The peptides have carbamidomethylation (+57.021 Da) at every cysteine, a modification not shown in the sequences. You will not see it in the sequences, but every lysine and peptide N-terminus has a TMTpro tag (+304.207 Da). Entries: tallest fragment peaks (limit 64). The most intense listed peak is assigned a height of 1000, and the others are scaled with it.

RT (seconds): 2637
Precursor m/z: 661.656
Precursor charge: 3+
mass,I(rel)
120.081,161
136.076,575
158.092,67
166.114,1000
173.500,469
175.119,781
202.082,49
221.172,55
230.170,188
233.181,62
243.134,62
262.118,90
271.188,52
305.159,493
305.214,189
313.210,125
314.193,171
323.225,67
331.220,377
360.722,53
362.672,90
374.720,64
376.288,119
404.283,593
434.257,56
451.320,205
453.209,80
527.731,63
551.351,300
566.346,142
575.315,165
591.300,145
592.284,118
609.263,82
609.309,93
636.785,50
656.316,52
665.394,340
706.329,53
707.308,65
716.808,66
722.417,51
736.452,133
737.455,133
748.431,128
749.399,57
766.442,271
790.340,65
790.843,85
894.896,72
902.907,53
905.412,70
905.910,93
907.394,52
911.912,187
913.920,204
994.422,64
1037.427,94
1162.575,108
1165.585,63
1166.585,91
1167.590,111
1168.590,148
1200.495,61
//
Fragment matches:
y1 +R 175.119
y2 +R 331.220
y2++ 166.114
y4 +YD 609.309
y4++ 305.159
y5++ +D 362.672
y8++ +SNE 527.731
y9++ +Y 609.263
y11++ +NT 716.808
y12++ +F 790.340
b1 +V 404.283
b2 +F 551.351
b3 +N 665.394
b4 +T 766.442
y1-NH3 158.092
y2-H2O 313.210
y2-NH3 314.193
y4-H2O 591.300
y4-NH3 592.284
y5-H2O 706.329
y5-NH3 707.308
y8-NH3 1037.427
y9-NH3 1200.495
b4-H2O 748.431
a1 376.288
int SN 202.082
int FN 262.118
imm F 120.081
imm Y 136.076
cleaved tag 305.214
y12++ isotope 790.843
Call: VFNTYSNEDYDRR
ID confidence: confident, 99%
Also possible: none close
Modifications: only the fixed ones | Molecular formula: C80[13C]7H128N22[15N]2O29 | Theoretical neutral mass: 1981.9455 Da | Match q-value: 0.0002 | Protein match: Neurabin-1 (Ppp1r9a, O35867) | Protein's organism: Rattus norvegicus | Order not fixed by the main ion series: S6-E8, Y10-D11

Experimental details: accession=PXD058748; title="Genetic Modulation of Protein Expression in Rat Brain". The analysed material came from Rattus norvegicus. The sample: material: whole brain. enzyme=trypsin. The instrument was Orbitrap Fusion, and the fragmentation method was HCD.